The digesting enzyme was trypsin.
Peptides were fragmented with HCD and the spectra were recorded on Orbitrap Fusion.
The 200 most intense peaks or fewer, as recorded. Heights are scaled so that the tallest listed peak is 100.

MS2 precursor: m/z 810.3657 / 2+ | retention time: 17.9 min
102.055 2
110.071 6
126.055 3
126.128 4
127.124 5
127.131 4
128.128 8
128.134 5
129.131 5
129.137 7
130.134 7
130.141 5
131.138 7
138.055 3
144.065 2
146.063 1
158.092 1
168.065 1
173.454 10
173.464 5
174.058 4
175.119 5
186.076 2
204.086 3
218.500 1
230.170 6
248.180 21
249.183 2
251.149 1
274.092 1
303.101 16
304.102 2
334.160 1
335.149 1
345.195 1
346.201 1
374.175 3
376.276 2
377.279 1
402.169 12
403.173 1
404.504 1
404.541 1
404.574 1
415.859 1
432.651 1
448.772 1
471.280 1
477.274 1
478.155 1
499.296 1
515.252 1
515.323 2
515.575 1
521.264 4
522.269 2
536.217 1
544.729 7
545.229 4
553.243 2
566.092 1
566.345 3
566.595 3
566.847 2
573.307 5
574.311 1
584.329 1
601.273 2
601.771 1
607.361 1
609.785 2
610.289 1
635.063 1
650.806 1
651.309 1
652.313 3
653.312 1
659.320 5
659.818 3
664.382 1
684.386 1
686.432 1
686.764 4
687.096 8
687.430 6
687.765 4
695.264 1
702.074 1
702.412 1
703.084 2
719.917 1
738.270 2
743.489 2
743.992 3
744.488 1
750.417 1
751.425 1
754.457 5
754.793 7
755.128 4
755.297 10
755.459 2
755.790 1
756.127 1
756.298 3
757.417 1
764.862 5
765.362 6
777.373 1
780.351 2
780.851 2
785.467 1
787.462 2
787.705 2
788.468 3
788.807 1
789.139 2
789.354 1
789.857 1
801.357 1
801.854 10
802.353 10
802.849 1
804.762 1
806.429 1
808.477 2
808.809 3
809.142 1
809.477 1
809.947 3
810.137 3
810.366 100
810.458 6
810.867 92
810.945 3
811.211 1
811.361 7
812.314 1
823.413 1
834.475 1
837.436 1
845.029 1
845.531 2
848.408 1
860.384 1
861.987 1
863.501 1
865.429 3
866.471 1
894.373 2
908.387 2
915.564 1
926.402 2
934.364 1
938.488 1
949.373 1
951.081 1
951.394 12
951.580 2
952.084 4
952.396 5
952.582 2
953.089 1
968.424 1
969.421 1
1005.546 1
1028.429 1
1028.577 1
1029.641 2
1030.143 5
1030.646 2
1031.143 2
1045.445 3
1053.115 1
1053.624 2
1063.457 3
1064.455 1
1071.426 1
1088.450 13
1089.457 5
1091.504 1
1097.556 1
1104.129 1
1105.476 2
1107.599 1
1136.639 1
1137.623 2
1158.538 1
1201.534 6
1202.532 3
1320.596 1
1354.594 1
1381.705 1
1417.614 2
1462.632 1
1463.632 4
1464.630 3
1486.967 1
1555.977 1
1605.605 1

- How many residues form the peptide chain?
  Residues: 12.

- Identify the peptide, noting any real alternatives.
  [+42.0106]-MEVIHGRPYC[+57.0215]C[+57.0215]R, almost certain

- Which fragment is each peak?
  102.055 [E immonium]; 110.071 [H immonium]; 126.128 [reporter ion]; 127.124 [reporter ion]; 127.131 [reporter ion]; 128.128 [reporter ion]; 128.134 [reporter ion]; 129.131 [reporter ion]; 129.137 [reporter ion]; 130.134 [reporter ion]; 130.141 [reporter ion]; 131.138 [reporter ion]; 146.063 [a1]; 158.092 [y1-NH3]; 174.058 [b1]; 175.119 [y1]; 303.101 [b2]; 304.102 [b2 M+1]; 335.149 [y2]; 374.175 [a3]; 402.169 [b3]; 403.173 [b3 M+1]; 478.155 [y3-NH3]; 515.252 [b4]; 544.729 [y8-NH3²⁺]; 545.229 [y8-NH3²⁺ M+1]; 553.243 [y8²⁺]; 601.273 [y9-NH3²⁺]; 601.771 [y9-NH3²⁺ M+1]; 609.785 [y9²⁺]; 610.289 [y9²⁺ M+1]; 650.806 [y10-NH3²⁺]; 651.309 [y10-NH3²⁺ M+1]; 652.313 [b5]; 653.312 [b5 M+1]; 659.320 [y10²⁺]; 659.818 [y10²⁺ M+1]; 738.270 [y5-NH3]; 755.297 [y5]; 801.357 [parent-H2O²⁺]; 801.854 [parent-NH3²⁺]; 802.353 [parent-NH3²⁺ M+1]; 802.849 [parent-NH3²⁺ M+2]; 810.366 [parent²⁺]; 810.867 [parent²⁺ M+1]; 837.436 [a7]; 848.408 [b7-NH3]; 865.429 [b7]; 894.373 [y6-NH3]; 951.394 [y7-NH3]; 952.396 [y7-NH3 M+1]; 968.424 [y7]; 969.421 [y7 M+1]; 1088.450 [y8-NH3]; 1089.457 [y8-NH3 M+1]; 1105.476 [y8]; 1201.534 [y9-NH3]; 1202.532 [y9-NH3 M+1]

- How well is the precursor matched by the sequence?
  The deviation from the calculated m/z of 810.3656 is +0.1 ppm.

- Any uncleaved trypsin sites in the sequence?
  No, none.

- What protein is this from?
  Sperm-associated microtubule inner protein 4 (SPMIP4, Q8N865), residues 1 to 12.